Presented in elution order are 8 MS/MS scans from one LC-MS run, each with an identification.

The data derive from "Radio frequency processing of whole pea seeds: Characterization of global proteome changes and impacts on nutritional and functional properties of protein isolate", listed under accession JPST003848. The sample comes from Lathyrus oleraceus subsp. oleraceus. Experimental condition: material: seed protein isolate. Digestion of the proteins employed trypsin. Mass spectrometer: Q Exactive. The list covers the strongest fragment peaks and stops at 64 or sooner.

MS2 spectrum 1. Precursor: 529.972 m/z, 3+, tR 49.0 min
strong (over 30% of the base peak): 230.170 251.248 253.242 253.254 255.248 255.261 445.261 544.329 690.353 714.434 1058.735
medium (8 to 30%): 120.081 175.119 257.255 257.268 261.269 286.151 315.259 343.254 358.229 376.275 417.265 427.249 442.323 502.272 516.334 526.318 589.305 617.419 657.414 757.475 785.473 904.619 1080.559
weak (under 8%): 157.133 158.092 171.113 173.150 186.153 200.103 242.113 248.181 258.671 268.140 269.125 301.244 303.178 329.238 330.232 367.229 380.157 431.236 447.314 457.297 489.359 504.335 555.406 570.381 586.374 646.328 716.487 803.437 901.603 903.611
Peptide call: (tmt)-QSVLGAITSAQQR, high, 99%
Cleavages seen: 12 of 12
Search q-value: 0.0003
Ion assignments:
cleaved tag 230.170
b5 714.434
b3 544.329
b2 445.261
y6 690.353
b4 657.414
y5 589.305
b1 358.229
b6 785.473
a3 516.334
y1 175.119
y4 502.272
a6 757.475
b3-H2O 526.318
y2-NH3 286.151
a2 417.265
b2-H2O 427.249
y1-NH3 158.092
a1 330.232
y3 431.236
y2 303.178
y7 803.437

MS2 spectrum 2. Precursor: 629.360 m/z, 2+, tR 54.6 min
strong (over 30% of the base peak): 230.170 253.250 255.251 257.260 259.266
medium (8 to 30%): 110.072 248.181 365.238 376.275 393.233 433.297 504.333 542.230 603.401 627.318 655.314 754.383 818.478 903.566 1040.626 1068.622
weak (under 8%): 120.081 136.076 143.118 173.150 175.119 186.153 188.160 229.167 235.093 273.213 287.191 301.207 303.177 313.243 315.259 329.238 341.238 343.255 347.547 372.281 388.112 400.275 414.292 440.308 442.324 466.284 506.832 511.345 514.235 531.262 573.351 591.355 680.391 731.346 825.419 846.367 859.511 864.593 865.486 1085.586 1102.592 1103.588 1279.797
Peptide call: [+229.1629]-YC[+45.9877]IVAGK[+229.1629], fairly high, 85%
Ion assignments:
cleaved tag 230.170
b2 542.230
b1 393.233
y3 504.333
b3 655.314
y1 376.275
y2 433.297
a3 627.318
y4 603.401
b4 754.383
a1 365.238
a2 514.235
y6 865.486
b5 825.419
Imm-Y 136.076

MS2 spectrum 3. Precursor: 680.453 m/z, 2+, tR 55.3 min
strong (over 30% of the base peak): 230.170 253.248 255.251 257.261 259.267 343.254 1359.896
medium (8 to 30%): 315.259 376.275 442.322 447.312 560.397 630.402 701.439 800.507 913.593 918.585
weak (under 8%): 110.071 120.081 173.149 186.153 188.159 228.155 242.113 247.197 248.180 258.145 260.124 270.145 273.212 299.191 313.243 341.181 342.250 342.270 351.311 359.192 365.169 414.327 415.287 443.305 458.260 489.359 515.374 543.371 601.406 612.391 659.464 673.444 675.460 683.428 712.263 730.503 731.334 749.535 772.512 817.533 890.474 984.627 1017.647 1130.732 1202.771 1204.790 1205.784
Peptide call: (tmt)-LVTSAVIAK(tmt), high, 99%
Cleavages seen: 8 of 8
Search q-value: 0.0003
Ion assignments:
cleaved tag 230.170
p 1359.896
b1 343.254
b5 701.439
y1 376.275
y2 447.312
b6 800.507
b2 442.322
a1 315.259
y3 560.397
b4 630.402
y7 918.585
b7 913.593
b3 543.371
y6 817.533
a5 673.444
y8 1017.647
y4 659.464
b4-H2O 612.391
y5 730.503
a2 414.327
b5-H2O 683.428
internal VTSA 359.192
a6 772.512
internal TSA 260.124
b8 984.627
internal TSA-H2O 242.113
a3 515.374
internal SAV 258.145

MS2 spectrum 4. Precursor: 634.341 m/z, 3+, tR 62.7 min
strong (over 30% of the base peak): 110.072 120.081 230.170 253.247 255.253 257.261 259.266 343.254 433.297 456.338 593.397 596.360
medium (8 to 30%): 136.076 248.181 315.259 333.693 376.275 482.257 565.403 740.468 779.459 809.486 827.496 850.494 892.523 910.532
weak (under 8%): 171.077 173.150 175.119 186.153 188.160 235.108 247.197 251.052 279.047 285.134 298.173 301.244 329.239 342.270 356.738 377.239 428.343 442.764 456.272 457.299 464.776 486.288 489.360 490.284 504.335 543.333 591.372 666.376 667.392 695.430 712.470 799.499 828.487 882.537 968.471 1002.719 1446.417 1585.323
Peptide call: [+229.1629]-LIHFSTC[+45.9877]EVYGK[+229.1629], fairly high, 90%
Protein match: UDP-glucuronate decarboxylase (KIW84_074518, A0A9D4VSL6)
Residues: 135-146
Species: Pisum sativum
Ion assignments:
b3 593.397
b2 456.338
cleaved tag 230.170
Imm-F 120.081
y2 433.297
y3 596.360
Imm-H 110.072
b1 343.254
y1 376.275
b5-H2O 809.486
a3 565.403
b4 740.468
b5 827.496
Imm-Y 136.076
b6-H2O 910.532
a1 315.259
a2 428.343
y4 695.430
internal C[+45.9877]E 279.047
b6++ 464.776
internal TC[+45.9877] 251.052
a4 712.470
internal HF 285.134
a5 799.499
internal FS 235.108

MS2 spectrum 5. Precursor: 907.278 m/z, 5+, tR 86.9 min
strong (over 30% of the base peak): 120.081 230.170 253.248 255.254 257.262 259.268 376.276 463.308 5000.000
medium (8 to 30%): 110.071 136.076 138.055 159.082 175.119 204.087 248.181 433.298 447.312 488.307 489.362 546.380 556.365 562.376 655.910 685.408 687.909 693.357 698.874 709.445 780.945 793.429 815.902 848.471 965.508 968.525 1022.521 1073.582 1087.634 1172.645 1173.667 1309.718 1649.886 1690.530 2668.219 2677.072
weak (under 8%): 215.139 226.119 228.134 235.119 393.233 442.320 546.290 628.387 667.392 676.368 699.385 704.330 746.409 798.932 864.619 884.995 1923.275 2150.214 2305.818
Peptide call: (tmt)-VLNEYPQVHSISAFNNIYNNTGIFGIQVTTGSDFVSK(tmt), fairly high, 90%
Cleavages seen: 14 of 36
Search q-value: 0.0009
Protein match: Complex III subunit II (KIW84_070535, A0A9D4VI25)
Residues: 360-396
Species: Pisum sativum
Ion assignments:
cleaved tag 230.170
y1 376.276
Imm-F 120.081
y2 463.308
Imm-Y 136.076
Imm-H 110.071
b13-H2O 1649.886
b5 848.471
b9 1309.718
y3 562.376
b4 685.408
y4 709.445
b7 1073.582
b3 556.365
b8 1172.645
y7 968.525
b10++ 698.874
b11-H2O++ 746.409
b12++ 798.932
b2 442.320
b4-H2O 667.392

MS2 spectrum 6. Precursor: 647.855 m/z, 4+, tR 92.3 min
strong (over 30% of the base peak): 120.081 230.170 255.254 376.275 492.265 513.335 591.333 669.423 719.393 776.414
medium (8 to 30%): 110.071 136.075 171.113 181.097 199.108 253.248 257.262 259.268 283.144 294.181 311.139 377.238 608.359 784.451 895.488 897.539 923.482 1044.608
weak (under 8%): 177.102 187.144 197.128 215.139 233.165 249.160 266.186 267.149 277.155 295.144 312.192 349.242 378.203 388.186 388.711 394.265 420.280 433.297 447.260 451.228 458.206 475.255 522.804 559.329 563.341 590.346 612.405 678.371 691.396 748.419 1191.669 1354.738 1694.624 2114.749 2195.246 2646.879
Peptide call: (tmt)-FDVQGFPTIYFFIDGVHK(tmt), high, 99%
Cleavages seen: 15 of 17
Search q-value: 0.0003
Protein match: Protein disulfide-isomerase (KIW84_057702, A0A9D4X3V5)
Residues: 147-164
Species: Pisum sativum
Ion assignments:
b2 492.265
Imm-F 120.081
y2 513.335
b5 776.414
b3 591.333
y1 376.275
b4 719.393
cleaved tag 230.170
y4 669.423
y5 784.451
internal PT-H2O 181.097
Imm-Y 136.075
internal YF 311.139
internal PT 199.108
y6 897.539
a6 895.488
internal YF-CO 283.144
internal PT-CO 171.113
Imm-H 110.071
internal PTI-H2O 294.181
b6 923.482
y7 1044.608
b1 377.238
internal PTI 312.192
internal IY 277.155
internal FF 295.144
a3 563.341
a4 691.396
internal FF-CO 267.149
internal TI-CO 187.144
a1 349.242
y3 612.405
a5 748.419
internal YFF 458.206
internal TI 215.139
internal IY-CO 249.160
internal TIY 378.203
y8 1191.669
internal PTIY 475.255
y9 1354.738
y7++ 522.804
internal TI-H2O 197.128

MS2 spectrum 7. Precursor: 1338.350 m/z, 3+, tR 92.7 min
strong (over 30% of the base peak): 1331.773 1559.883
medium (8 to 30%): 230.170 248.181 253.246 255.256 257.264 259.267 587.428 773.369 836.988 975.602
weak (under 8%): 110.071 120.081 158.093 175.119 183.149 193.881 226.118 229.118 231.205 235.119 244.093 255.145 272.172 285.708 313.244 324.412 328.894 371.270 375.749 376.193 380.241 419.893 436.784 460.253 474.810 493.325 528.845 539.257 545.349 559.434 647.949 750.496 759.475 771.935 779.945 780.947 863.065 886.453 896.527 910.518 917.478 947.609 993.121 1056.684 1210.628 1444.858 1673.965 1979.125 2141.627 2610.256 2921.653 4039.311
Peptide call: [+229.1629]-K[+229.1629]YPQLQDLDLFVSC[+45.9877]VEINEGALM[+15.9949]LPHYNSR, fairly high, 90%
Ion assignments:
b9 1559.883
b7 1331.773
y6 773.369
cleaved tag 230.170
b1 587.428
b4 975.602
b10++ 836.988
b8 1444.858
a4 947.609
Imm-H 110.071
b9-NH3++ 771.935
internal PH 235.119
y7 886.453
b11++ 910.518
y4 539.257
b2++ 375.749
b2 750.496
y11-CH4SO 1210.628
y3 376.193
a1 559.434
Imm-F 120.081
y1 175.119
internal PQ 226.118
internal DL 229.118
internal QD 244.093
y1-NH3 158.093

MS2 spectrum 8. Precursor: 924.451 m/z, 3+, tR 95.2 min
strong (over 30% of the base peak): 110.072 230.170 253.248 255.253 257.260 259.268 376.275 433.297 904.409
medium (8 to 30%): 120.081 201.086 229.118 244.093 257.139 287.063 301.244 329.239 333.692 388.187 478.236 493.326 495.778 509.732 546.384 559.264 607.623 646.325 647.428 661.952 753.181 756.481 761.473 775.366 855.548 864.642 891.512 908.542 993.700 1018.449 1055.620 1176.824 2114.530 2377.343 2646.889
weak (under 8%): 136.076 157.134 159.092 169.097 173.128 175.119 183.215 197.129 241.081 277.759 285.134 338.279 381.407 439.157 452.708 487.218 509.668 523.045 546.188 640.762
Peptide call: [+229.1629]-VC[+45.9877]PAEENVEAIC[+45.9877]HFFNTIGK[+229.1629], fairly high, 90%
Protein match: Eukaryotic translation initiation factor isoform 4G-1 (KIW84_040287, A0A9D4X4U4)
Residues: 363-382
Species: Pisum sativum
Ion assignments:
cleaved tag 230.170
Imm-H 110.072
y2 433.297
y1 376.275
b6 904.409
Imm-F 120.081
b5 775.366
b7 1018.449
a1 301.244
b4 646.325
b2 478.236
y5 761.473
b1 329.239
y4 647.428
y3 546.384
y6 908.542
y6-NH3 891.512